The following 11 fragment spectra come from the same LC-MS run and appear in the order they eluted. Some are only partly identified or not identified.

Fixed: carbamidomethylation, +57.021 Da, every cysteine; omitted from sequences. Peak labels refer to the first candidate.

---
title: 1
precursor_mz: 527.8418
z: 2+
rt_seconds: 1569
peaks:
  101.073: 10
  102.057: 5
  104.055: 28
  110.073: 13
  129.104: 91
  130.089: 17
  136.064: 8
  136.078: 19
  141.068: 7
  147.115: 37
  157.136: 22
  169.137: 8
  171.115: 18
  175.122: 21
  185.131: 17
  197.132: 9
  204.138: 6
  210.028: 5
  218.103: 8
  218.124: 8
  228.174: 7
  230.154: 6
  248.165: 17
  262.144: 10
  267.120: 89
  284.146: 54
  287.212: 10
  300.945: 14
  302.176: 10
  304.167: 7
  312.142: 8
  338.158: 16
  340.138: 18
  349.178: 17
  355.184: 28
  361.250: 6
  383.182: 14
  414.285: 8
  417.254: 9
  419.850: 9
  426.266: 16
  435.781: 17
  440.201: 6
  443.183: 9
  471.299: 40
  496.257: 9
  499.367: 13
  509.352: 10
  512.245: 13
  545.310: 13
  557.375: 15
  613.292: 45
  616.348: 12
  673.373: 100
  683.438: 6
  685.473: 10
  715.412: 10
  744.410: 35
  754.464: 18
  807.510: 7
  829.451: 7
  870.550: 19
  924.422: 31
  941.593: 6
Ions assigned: y1 (147.115), y2 (248.165), y3 (361.250), y5 (557.375), y6 (685.473), y8 (870.550), y8^2 (435.781), y9 (941.593), y9^2 (471.299), b2 (185.131), y1-H2O (129.104), y1-NH3 (130.089), y2-H2O (230.154), a2 (157.136), immonium Q (101.073)
Sequences that fit:
1) IAGQKPVITK, probability 99%
Formula: C48H87N13O13
Backbone bonds with an ion: 7 of 9
Precursor neutral mass: 1053.669 Da
Peptide ends: one end was not made by the enzyme

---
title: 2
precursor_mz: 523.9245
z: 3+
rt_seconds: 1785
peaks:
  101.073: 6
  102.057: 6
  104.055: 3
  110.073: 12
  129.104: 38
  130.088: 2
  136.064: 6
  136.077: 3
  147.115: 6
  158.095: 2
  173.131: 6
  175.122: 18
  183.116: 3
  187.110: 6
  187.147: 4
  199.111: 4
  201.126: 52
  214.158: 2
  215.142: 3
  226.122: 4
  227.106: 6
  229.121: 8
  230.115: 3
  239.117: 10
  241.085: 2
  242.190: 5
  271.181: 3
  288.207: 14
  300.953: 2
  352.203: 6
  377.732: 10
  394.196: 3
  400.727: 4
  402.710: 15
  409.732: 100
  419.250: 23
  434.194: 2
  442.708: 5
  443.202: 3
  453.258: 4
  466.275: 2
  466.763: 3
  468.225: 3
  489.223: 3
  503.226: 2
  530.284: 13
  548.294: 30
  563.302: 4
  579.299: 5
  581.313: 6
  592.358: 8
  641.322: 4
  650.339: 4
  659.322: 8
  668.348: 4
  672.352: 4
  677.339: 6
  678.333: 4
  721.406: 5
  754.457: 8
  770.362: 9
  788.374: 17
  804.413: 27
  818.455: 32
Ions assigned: y1 (175.122), y2 (288.207), y3 (419.250), y4 (548.294), y5 (677.339), y6 (788.374), b2 (215.142), b3 (352.203), b5 (581.313), b6 (668.348), y1-NH3 (158.095), y2-NH3 (271.181), y4-H2O (530.284), y5-H2O (659.322), y6-H2O (770.362), y7-H2O^2 (442.708), y7-NH3^2 (443.202), b5-H2O (563.302), b6-H2O (650.339), b9-NH3^2 (503.226), a2 (187.147), int(THTQ) (468.225), immonium Q (101.073), immonium E (102.057), immonium M (104.055), immonium H (110.073)
Sequences that fit:
1) LTHTQSNQ[Ammonia-loss]EEMLR, probability 60%
2) LTHTQSN[Ammonia-loss]QEEMLR, probability 15%
Too few site-determining ions to place the modification firmly.
Precursor neutral mass: 1568.752 Da

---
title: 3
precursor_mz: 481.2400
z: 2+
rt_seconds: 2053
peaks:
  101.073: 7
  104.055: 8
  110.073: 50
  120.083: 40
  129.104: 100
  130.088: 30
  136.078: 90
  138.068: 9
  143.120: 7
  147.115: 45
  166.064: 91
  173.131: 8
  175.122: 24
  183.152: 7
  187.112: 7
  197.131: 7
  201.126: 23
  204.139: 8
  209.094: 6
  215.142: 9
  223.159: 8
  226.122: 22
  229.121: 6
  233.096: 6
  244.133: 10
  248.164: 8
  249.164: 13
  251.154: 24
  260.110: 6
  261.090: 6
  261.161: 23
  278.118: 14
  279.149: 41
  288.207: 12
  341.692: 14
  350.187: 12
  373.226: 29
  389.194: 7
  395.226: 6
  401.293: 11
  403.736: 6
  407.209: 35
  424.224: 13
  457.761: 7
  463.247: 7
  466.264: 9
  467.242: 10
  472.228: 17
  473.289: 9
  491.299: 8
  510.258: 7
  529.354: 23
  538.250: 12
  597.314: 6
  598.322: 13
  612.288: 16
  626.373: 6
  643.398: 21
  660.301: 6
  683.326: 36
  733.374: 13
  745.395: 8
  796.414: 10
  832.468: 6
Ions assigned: y1 (147.115), y2 (261.161), y3 (424.224), y5 (612.288), y6 (683.326), y7 (796.414), b1 (166.064), b2 (279.149), b3 (350.187), b4 (407.209), b5 (538.250), y1-H2O (129.104), y1-NH3 (130.088), y2-NH3 (244.133), b4-H2O (389.194), a1 (138.068), a2 (251.154), a5 (510.258), p-H2O^2 (472.228), int(AGM) (260.110), int(YN) (278.118), immonium M (104.055), immonium H (110.073), immonium Y (136.078)
Sequences that fit:
1) [Formyl]-HLAGMYNK, probability 90%
Formula: C42H64N12O12S
Backbone bonds with an ion: 7 of 7
Precursor neutral mass: 960.465 Da

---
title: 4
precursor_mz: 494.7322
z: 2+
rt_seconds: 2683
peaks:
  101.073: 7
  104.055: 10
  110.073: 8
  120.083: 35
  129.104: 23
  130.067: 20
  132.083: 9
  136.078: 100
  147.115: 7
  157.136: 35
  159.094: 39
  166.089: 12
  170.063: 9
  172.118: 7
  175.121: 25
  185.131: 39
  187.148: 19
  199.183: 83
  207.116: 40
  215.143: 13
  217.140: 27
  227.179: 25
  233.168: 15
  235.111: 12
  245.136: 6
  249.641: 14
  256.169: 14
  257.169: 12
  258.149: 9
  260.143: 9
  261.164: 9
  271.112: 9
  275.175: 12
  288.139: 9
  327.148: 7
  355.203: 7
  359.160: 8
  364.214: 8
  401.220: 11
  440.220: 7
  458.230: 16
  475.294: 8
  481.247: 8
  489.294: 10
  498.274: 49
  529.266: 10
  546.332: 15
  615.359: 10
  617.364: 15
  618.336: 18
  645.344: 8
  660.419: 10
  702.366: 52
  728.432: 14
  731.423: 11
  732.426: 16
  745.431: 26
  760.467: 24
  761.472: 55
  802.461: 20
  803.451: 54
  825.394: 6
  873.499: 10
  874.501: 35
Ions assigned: -
Sequences that fit: unassigned
Precursor neutral mass: 987.450 Da

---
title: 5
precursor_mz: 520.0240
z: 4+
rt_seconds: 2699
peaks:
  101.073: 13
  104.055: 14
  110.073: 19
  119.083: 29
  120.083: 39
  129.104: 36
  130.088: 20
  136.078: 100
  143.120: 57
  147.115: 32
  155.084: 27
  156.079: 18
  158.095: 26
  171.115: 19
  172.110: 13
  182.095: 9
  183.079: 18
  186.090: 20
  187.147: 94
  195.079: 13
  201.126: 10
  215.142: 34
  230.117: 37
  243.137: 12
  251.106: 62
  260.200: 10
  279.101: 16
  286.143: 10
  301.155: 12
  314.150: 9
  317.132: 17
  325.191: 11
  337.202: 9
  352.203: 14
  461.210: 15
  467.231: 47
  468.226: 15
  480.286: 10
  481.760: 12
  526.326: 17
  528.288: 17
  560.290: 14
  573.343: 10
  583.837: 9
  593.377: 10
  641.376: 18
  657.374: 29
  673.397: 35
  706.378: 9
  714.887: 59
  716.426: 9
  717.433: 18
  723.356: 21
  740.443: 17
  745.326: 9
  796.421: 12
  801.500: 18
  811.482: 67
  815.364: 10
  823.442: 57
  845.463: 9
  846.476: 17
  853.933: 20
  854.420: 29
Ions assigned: y1 (147.115), y2 (260.200), y6 (673.397), y6^2 (337.202), y7 (801.500), y9^2 (526.326), y10^2 (583.837), y11^2 (657.374), y12^2 (714.887), y13^2 (796.421), y14^2 (853.933), y1-H2O (129.104), y1-NH3 (130.088), y12-NH3^2 (706.378), b2-H2O (182.095), b2-NH3 (183.079), b4-H2O (352.203), b5-H2O (467.231), b7-H2O (745.326), a1 (101.073), a2 (172.110), int(GLD) (286.143), immonium H (110.073), immonium F (120.083), immonium Y (136.078)
Sequences that fit:
1) QAGLDYDFDHIKPTNTLK via the M+1 peak, probability 99%
Formula: C93H142N24O30
Backbone bonds with an ion: 10 of 17
Precursor neutral mass: 2076.067 Da (M+1 peak)

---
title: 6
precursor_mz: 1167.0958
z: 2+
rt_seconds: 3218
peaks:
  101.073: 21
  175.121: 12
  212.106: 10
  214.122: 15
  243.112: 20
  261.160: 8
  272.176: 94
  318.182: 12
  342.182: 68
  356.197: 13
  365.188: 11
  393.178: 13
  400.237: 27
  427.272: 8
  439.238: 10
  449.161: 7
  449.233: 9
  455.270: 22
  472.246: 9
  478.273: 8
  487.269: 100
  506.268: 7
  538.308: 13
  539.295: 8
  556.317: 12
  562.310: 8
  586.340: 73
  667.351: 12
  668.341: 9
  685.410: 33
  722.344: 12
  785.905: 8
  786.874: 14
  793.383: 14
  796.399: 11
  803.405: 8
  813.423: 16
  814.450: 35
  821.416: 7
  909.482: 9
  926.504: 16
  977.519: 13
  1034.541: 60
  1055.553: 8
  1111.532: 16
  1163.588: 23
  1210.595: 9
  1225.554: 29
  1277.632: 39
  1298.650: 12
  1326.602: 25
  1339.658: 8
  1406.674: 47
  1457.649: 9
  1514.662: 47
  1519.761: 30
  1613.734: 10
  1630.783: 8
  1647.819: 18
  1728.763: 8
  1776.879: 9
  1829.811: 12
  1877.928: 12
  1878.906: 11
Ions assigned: y1 (175.121), y2 (272.176), y3 (400.237), y4 (487.269), y5 (586.340), y6 (685.410), y7 (814.450), y8 (977.519), y9 (1034.541), y10 (1163.588), y11 (1277.632), y12 (1406.674), y13 (1519.761), y14 (1647.819), y15 (1776.879), y16 (1877.928), b2 (214.122), b3 (342.182), b4 (455.270), b5 (556.317), b7 (813.423), b8 (926.504), b9 (1055.553), b11 (1298.650), y14-NH3 (1630.783), b5-H2O (538.308), b5-NH3 (539.295), b6-H2O (667.351), b6-NH3 (668.341), b7-NH3 (796.399), b8-NH3 (909.482), a4 (427.272), int(NQ) (243.112), int(NQL) (356.197), int(QLTE) (472.246), immonium Q (101.073)
Sequences that fit:
1) VNQLTEQLENEGYEVVSQPR via the M+1 peak, probability 99%
Formula: C99H158N28O37
Backbone bonds with an ion: 18 of 19
Precursor neutral mass: 2332.177 Da (M+1 peak)

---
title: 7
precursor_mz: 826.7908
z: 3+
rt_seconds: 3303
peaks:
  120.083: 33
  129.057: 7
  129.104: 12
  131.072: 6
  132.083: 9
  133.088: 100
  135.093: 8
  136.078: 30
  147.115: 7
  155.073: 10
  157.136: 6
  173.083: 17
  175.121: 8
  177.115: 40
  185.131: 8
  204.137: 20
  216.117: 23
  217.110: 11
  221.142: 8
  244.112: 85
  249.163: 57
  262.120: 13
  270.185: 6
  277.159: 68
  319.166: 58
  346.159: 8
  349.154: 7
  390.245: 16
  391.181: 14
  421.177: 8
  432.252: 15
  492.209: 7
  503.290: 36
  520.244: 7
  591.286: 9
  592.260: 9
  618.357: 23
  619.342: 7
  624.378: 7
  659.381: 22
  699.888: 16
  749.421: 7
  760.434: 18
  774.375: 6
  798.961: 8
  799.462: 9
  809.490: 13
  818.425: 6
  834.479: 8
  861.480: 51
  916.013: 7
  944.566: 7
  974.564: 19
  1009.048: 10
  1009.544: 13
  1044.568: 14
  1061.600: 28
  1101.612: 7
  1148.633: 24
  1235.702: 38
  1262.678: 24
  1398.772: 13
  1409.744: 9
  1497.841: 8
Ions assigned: y1 (175.121), y9 (944.566), y12 (1235.702), y12^2 (618.357), y13 (1398.772), y13^2 (699.888), y14 (1497.841), y14^2 (749.421), y15^2 (798.961), y16^2 (834.479), y17^2 (916.013), y19^2 (1009.048), y20^2 (1044.568), b2 (277.159), b3 (390.245), a2 (249.163), int(AVV) (270.185), int(AGEY) (421.177), immonium Y (136.078), y15^2 13C (799.462), y19^2 13C (1009.544)
Sequences that fit:
1) LYIAGEYAVVYPGHSAILTAVNR via the M+1 peak, probability 99%
Formula: C115H177N29O32
Backbone bonds with an ion: 11 of 22
Precursor neutral mass: 2477.351 Da (M+1 peak)

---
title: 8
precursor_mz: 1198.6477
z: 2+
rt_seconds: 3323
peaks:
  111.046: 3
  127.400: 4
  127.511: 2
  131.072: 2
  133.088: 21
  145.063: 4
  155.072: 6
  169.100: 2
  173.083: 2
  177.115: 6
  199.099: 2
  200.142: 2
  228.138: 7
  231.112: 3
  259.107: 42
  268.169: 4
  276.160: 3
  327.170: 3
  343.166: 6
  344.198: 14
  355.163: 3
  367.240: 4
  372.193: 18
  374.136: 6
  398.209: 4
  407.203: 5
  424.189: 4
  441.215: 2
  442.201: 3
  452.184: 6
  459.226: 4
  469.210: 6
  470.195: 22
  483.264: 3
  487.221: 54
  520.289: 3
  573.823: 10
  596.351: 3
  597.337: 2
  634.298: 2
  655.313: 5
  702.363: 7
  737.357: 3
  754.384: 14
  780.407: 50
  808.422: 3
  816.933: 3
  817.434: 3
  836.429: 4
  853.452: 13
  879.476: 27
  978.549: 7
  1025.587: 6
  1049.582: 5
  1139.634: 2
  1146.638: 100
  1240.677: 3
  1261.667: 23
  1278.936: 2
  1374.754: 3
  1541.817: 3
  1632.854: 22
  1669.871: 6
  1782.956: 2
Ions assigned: y7 (702.363), y10 (1025.587), y11 (1139.634), y12 (1240.677), y15 (1541.817), y17 (1669.871), y18 (1782.956), y21^2 (1049.582), b5-H2O (483.264), b6-H2O (596.351), b6-NH3 (597.337)
Sequences that fit:
1) LANTTIIGASDVTNPLIGENGAVR, probability 85%
Formula: C102H174N30O36
Backbone bonds with an ion: 8 of 23
Precursor neutral mass: 2395.281 Da

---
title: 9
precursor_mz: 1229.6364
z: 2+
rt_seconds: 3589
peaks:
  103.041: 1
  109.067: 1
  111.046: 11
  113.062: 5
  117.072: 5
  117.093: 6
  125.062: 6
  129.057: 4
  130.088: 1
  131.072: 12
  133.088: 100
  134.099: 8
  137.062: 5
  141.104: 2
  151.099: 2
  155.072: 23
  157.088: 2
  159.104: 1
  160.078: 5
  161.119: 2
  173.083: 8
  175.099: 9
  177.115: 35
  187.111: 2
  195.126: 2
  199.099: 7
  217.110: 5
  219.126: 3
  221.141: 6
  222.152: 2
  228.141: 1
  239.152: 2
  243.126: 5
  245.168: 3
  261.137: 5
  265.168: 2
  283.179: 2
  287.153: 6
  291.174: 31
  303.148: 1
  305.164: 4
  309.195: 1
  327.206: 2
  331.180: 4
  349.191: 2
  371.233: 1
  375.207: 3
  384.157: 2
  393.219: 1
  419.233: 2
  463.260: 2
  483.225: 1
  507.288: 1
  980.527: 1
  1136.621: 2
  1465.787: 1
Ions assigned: y8 (980.527), y10 (1136.621), y13 (1465.787), b4-H2O (384.157), b5-H2O (483.225)
Sequences that fit:
1) DNATVTYGAVDTLGVNVTTYLNR via the M+1 peak, probability 55%
Precursor neutral mass: 2457.258 Da (M+1 peak)

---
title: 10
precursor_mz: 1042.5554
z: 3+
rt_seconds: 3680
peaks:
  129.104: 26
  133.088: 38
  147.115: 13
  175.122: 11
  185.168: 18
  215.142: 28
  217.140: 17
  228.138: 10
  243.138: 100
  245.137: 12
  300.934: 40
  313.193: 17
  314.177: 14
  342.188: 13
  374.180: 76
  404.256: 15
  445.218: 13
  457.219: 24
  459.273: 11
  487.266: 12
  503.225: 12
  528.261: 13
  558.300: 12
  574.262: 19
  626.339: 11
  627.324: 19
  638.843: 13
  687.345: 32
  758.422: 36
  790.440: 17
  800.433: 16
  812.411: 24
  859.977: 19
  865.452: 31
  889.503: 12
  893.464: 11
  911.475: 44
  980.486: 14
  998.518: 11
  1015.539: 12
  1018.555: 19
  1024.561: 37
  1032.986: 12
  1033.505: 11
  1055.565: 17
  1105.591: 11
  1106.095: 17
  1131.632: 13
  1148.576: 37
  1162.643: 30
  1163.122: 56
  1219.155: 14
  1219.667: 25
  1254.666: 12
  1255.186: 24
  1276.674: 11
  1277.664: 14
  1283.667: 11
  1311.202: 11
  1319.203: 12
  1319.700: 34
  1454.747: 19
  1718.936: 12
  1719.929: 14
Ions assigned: y1 (147.115), y8 (790.440), y9 (889.503), y10 (1018.555), y11 (1131.632), y1-H2O (129.104)
Sequences that fit:
1) DGDFGEVPGRVLGHEGIGTVIEVADGVTSLK via the M+2 peak, probability 60%
Precursor neutral mass: 3124.644 Da (M+2 peak)

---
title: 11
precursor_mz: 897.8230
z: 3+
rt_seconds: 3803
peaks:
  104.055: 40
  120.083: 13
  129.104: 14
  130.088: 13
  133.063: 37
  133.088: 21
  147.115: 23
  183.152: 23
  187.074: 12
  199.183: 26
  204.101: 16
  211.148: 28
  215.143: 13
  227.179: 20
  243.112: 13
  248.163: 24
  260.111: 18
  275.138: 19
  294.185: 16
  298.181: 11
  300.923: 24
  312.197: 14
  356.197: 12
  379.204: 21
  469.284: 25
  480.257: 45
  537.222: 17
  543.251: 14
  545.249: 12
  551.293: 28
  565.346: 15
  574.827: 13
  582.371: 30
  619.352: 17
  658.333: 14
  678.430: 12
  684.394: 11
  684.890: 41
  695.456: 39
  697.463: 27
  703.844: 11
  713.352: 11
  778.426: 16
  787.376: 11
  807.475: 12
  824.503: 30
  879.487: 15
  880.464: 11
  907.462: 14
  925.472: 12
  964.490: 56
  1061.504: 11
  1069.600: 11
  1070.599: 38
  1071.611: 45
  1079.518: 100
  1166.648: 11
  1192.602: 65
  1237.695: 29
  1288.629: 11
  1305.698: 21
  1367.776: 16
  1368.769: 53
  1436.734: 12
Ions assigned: y1 (147.115), y2 (248.163), y3 (379.204), y4 (480.257), y5 (551.293), y7 (778.426), y8 (907.462), y9 (964.490), y10 (1079.518), y11 (1192.602), y12 (1305.698), b2 (227.179), b4 (469.284), b5 (582.371), b6 (695.456), b7 (824.503), b11 (1166.648), b12 (1237.695), y1-H2O (129.104), y1-NH3 (130.088), y10-H2O (1061.504), b5-NH3 (565.346), b6-NH3 (678.430), b7-NH3 (807.475), a2 (199.183), int(GE) (187.074), int(NQ) (243.112), int(LNQ) (356.197), immonium M (104.055)
Sequences that fit:
1) LLNQLIEPTSGAM[Oxidation]LLDGENLATMTK via the M+2 peak, probability 90%
Formula: C115H197N29O40S2
Backbone bonds with an ion: 18 of 24
Precursor neutral mass: 2690.447 Da (M+2 peak)

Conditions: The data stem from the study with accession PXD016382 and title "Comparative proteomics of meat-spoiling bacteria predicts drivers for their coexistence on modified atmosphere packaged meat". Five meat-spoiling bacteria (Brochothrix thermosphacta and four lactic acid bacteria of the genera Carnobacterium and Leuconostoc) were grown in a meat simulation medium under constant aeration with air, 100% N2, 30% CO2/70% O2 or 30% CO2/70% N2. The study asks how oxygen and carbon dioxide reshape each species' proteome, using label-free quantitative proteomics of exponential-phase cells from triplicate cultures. Cells lysed in 8 M urea by bead beating, reduced (DTT), alkylated (chloroacetamide), trypsin digested, desalted; nanoLC C18 50 min gradient on Q Exactive HF-X, DDA, HCD, positive mode, label-free quantification. Sample details: material: bacterial cells; medium: meat simulation medium; time: exponential growth phase. enzyme=trypsin. Tandem mass spectra were obtained on Q Exactive HF-X by means of HCD fragmentation.